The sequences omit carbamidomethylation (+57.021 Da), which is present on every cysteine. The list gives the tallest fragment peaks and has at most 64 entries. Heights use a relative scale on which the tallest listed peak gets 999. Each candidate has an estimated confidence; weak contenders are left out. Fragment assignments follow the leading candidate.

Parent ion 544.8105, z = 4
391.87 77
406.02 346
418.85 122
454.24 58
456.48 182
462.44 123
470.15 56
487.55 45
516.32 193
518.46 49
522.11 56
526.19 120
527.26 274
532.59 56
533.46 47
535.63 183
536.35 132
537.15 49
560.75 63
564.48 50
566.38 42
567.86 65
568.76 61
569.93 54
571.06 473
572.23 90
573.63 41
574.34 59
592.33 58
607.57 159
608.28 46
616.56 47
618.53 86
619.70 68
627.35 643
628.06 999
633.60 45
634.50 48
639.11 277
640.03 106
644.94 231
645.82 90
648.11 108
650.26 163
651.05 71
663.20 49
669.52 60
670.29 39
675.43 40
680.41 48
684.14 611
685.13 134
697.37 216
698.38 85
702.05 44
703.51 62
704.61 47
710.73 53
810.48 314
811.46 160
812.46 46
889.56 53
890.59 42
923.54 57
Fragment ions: y9++ at 527.26; y10++ at 571.06; y11++ at 627.35; y11+++ at 418.85; y16+++ at 607.57; y17+++ at 650.26; b4 at 454.24; b6 at 697.37; b8 at 923.54; b8++ at 462.44; y11-H2O++ at 618.53; b7++ or y7++ at 406.02; y12+++ or b12+++ at 456.48; y12++ or b12++ at 684.14; y7 or b7 at 810.48; b6 M+1 at 698.38
Proposed peptide: DLKPENILLSDKTQHAILK (prob. 0.99)
Modified residues: none; Chemical formula: C97H166N26O30; Monoisotopic mass: 2175.2263 Da; Matched intensity: 46%; Bond coverage: 7 of 18; Protein's organism: Chlamydomonas reinhardtii; Neutral mass: 2175.213 Da

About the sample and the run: Organism of origin: Chlamydomonas reinhardtii. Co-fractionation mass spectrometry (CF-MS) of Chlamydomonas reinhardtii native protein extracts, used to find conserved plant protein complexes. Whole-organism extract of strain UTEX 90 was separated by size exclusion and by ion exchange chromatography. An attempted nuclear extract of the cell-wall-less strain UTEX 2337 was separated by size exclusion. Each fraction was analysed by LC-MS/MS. Sample details: run type: fraction series; strain: UTEX 2337 (cell wall-less); material: whole cells; extract: nuclear extract (CelLytic PN kit); method: size exclusion fractionation (BioSep-SEC-s4000), Orbitrap Fusion; fraction: 34. Protease: trypsin. Fragments were measured at unit resolution, so match them within 0.5 m/z.